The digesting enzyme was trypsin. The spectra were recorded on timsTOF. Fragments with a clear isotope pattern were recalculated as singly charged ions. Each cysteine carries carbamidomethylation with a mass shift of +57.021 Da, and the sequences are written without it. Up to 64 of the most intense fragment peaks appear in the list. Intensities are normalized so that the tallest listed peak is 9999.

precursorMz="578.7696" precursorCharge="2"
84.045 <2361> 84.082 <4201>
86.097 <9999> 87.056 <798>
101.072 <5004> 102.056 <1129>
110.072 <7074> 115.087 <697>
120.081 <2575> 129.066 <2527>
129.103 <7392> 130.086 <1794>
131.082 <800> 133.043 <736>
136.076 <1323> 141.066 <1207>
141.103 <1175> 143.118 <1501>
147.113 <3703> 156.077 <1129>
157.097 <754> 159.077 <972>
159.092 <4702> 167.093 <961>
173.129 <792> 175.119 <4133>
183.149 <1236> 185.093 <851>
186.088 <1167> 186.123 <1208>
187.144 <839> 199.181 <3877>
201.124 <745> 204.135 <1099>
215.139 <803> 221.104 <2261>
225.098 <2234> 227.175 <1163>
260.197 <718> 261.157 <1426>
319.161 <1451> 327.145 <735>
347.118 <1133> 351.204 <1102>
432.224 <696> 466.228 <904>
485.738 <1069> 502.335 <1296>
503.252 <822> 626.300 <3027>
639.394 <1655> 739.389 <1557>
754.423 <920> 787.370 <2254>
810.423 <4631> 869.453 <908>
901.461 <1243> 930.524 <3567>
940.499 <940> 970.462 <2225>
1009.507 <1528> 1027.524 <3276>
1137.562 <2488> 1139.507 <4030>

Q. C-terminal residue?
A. Residue: arginine (R).

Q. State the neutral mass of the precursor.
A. Multiplying (m/z − 1.00728) by 2 gives a neutral mass of 1155.525 Da.

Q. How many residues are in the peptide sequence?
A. 9 residues in total.

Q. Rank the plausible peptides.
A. WCAIGHQER [99%]

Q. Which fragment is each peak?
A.
- 86.097: imm L/I
- 110.072: imm H
- 101.072: imm Q
- 159.092: imm W
- 810.423: y7
- 175.119: y1
- 626.300: y5
- 84.045: imm E-H2O
- 970.462: y8
- 739.389: y6
- 347.118: b2
- 102.056: imm E
- 485.738: y8++
- 133.043: imm C(cam)
- 432.224: y3

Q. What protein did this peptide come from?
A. Serotransferrin (TF, Q29443, Bos taurus), residues 366 to 374.

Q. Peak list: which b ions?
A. b2.